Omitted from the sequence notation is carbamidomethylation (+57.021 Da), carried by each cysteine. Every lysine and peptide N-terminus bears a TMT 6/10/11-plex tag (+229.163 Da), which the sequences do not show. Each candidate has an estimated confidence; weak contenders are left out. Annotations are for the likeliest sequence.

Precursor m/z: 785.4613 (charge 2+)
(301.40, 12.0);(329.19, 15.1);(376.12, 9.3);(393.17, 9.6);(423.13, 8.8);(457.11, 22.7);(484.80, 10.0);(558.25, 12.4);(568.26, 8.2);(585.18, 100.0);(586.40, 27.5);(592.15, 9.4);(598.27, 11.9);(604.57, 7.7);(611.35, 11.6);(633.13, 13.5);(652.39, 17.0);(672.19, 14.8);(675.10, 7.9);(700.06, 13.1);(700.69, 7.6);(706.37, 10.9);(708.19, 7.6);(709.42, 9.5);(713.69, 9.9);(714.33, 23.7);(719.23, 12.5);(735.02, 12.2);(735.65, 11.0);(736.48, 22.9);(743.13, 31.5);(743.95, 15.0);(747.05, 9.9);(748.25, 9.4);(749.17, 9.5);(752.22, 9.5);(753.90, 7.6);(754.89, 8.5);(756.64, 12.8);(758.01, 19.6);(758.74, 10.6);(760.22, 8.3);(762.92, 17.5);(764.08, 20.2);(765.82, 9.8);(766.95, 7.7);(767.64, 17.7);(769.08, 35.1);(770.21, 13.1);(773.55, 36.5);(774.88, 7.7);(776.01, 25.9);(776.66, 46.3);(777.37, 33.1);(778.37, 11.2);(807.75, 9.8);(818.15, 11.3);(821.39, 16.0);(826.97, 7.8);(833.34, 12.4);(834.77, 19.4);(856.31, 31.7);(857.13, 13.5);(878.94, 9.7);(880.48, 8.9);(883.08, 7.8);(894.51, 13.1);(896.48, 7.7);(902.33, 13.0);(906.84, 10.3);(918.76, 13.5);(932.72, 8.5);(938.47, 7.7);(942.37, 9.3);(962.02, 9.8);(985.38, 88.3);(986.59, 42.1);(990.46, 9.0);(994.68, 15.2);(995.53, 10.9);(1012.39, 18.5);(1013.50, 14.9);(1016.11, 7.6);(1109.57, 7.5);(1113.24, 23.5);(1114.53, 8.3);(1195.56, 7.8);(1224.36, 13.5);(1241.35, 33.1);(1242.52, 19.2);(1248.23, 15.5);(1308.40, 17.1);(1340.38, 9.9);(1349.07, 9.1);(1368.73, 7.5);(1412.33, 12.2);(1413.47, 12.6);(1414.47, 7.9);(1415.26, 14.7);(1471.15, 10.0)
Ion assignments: 329.19 (b1), 457.11 (b2), 558.25 (b3), 568.26 (y5-NH3), 585.18 (y5), 598.27 (b4-NH3), 714.33 (y6), 743.13 (b5), 743.95 (b5 M+1), 776.66 (p-H2O(2+)), 777.37 (p-NH3(2+)), 856.31 (b6), 857.13 (b6 M+1), 938.47 (y8-NH3), 985.38 (b7), 1012.39 (y9), 1013.50 (y9 M+1), 1195.56 (b9), 1241.35 (y11), 1242.52 (y11 M+1), 1308.40 (b10)
Ranking:
1. VQTGQLEPLLSR: 99%
Chemical formula: C66[13C]4H121N18[15N]O21; Calculated mass: 1568.9089 Da; Precursor error: -0.5 ppm; Share of listed intensity explained: 36%; Bonds covered: 8 of 11; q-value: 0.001; Specificity: one end was not made by the enzyme; Order taken from the database: G4-Q5, P8-L9, S11-R12

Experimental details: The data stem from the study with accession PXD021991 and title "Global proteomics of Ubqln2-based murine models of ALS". The study's record names Homo sapiens and Mus musculus. Experimental condition: material: hippocampus; tmt channels: Ubqln2 knockout and wild type littermates mixed; method: TMT10-plex SPS-MS3, Orbitrap Fusion; fraction: 7. Proteins were proteolysed with trypsin. Fragmentation technique: CID. Fragment m/z values are accurate only to about 0.5.